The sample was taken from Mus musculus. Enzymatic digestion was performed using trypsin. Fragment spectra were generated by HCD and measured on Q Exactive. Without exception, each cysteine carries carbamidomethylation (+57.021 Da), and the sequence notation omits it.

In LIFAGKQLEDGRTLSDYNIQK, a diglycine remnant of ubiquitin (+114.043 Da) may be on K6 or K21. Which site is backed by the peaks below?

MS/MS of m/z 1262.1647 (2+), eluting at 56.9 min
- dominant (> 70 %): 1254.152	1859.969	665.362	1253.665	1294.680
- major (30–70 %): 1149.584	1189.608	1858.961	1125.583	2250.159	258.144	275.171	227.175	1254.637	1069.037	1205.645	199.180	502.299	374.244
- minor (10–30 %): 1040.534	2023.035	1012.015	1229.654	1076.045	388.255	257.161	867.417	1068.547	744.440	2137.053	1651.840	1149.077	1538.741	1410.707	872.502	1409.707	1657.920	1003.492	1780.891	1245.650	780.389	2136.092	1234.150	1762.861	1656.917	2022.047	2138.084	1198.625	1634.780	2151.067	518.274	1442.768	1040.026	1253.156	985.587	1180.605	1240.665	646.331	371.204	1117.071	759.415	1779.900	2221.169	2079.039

It sits on K6: LIFAGK(gg)QLEDGRTLSDYNIQK. A fit to y5+ at 665.362, y11+ at 1294.680 and b16+ at 1858.961 is obtained with K6 and not with K21.

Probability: 99%
Peak labels:
* 1859.969 = b16+ isotope
* 665.362 = y5+
* 1253.665 = precursor-NH3++
* 1294.680 = y11+
* 1858.961 = b16+
* 258.144 = y2-NH3+
* 275.171 = y2+
* 227.175 = b2+
* 1205.645 = y20++
* 199.180 = a2+
* 502.299 = b5+
* 374.244 = b3+
* 1040.534 = y17++ isotope
* 2023.035 = b17+ isotope
* 1229.654 = b10+
* 388.255 = y3+
* 257.161 = y2-H2O+
* 867.417 = y7+
* 1068.547 = b18++
* 744.440 = b6+
* 1651.840 = y14+
* 1149.077 = y19++
* 1538.741 = y13+
* 1410.707 = y12+ isotope
* 872.502 = b7+
* 1409.707 = y12+
* 1657.920 = b14+ isotope
* 1780.891 = y15+ isotope
* 780.389 = y6+
* 2136.092 = b18+
* 1762.861 = y15-NH3+
* 1656.917 = b14+
* 2022.047 = b17+
* 1634.780 = y14-NH3+
* 518.274 = internal-FAGK(gg)
* 1442.768 = b12+
* 1040.026 = y17++
* 1253.156 = precursor-H2O++
* 985.587 = b8+
* 1180.605 = b20-NH3++
* 371.204 = internal-K(gg)Q
* 1779.900 = y15+
* 2079.039 = y17+